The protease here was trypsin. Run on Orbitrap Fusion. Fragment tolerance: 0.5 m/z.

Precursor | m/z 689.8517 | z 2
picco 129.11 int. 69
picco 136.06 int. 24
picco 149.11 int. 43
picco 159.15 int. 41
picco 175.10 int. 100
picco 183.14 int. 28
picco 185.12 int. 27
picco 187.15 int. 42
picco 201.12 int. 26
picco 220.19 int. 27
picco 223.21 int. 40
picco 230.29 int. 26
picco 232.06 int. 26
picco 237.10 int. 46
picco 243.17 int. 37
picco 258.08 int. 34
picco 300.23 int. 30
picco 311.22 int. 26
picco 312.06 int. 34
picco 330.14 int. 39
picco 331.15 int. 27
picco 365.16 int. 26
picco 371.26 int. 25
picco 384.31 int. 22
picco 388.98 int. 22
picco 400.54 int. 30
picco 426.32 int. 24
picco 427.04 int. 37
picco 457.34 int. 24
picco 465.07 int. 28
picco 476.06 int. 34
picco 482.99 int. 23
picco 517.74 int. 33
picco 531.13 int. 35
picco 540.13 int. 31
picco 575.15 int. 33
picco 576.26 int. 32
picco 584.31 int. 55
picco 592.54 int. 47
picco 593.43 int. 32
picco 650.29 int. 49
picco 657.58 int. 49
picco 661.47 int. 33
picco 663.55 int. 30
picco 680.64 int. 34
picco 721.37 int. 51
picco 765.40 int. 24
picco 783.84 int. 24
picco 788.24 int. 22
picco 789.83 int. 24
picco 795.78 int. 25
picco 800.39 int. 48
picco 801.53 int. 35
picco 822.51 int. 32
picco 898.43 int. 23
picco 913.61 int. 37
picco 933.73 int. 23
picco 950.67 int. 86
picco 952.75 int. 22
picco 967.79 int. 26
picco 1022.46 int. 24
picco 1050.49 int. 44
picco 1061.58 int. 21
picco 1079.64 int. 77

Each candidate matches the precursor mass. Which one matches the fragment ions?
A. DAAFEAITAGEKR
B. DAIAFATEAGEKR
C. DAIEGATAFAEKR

Option C. The matched b and y ions number 5 for A, 6 for B and 10 for C.

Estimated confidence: firm, 99%
Assignments:
159.15: a2
175.10: y1
187.15: b2
300.23: b3
476.06: y9^2
650.29: y5
680.64: precursor-H2O^2
721.37: y6
822.51: y7
950.67: y9
1061.58: y10-H2O
1079.64: y10